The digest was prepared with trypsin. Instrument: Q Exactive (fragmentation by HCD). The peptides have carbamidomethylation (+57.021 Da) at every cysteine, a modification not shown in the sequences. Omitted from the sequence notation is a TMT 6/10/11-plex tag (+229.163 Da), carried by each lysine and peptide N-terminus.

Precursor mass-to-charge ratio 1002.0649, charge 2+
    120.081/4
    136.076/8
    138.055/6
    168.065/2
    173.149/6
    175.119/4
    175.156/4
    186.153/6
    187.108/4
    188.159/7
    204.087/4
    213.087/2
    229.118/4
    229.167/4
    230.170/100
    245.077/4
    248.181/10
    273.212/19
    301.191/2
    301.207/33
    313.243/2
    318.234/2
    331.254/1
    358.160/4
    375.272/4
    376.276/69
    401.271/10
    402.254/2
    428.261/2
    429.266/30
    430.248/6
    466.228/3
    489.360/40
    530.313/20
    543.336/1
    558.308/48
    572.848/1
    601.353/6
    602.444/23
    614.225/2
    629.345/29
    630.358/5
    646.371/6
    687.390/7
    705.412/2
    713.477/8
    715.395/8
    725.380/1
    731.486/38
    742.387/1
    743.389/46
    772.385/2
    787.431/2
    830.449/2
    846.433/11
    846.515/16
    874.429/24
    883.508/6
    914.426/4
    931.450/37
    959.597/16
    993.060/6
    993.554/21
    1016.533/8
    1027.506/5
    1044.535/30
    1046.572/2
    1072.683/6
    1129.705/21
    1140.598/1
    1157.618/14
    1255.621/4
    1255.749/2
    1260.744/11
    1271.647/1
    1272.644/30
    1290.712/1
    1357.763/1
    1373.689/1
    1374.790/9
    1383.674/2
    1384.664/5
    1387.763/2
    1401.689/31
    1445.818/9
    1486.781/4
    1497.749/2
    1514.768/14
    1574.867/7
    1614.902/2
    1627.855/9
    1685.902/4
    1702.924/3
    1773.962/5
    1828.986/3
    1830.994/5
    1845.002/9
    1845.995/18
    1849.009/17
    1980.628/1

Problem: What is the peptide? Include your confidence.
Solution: AQEANMGLLDEILK, 0.99

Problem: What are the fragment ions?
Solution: cleaved tag at 230.170, y1 at 376.276, b3 at 558.308, b5 at 743.389, y2 at 489.360, y4 at 731.486, b7 at 931.450, b1 at 301.207, b11 at 1401.689, b10 at 1272.644, b8 at 1044.535, b2 at 429.266, b4 at 629.345, b6 at 874.429, y3 at 602.444, y8 at 1129.705, precursor-NH3++ at 993.554, a3 at 530.313, a1 at 273.212, y5 at 846.515, y6 at 959.597, b9 at 1157.618, b12 at 1514.768, y9 at 1260.744, a6 at 846.433, a2 at 401.271, y11 at 1445.818, b13 at 1627.855, y10 at 1374.790, a5 at 715.395, a8 at 1016.533, y4-H2O at 713.477, y12 at 1574.867, a4 at 601.353, precursor-H2O++ at 993.060, y7 at 1072.683, b8-NH3 at 1027.506, b11-NH3 at 1384.664, LDE internal at 358.160, y13-NH3 at 1685.902, LD internal at 229.118, b10-NH3 at 1255.621, DE internal at 245.077, b7-NH3 at 914.426, a12 at 1486.781, y13 at 1702.924, b12-NH3 at 1497.749, b11-H2O at 1383.674, y10-NH3 at 1357.763, b5-H2O at 725.380, a11 at 1373.689, b9-NH3 at 1140.598

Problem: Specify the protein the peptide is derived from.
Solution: Alpha-aminoadipic semialdehyde synthase, mitochondrial (AASS, Q9UDR5), residues 115 to 128.

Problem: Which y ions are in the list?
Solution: y1, y2, y3, y4, y5, y6, y7, y8, y9, y10, y11, y12 and y13.

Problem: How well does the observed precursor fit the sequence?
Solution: With a calculated m/z of 1002.0660, the error comes to -1.1 ppm.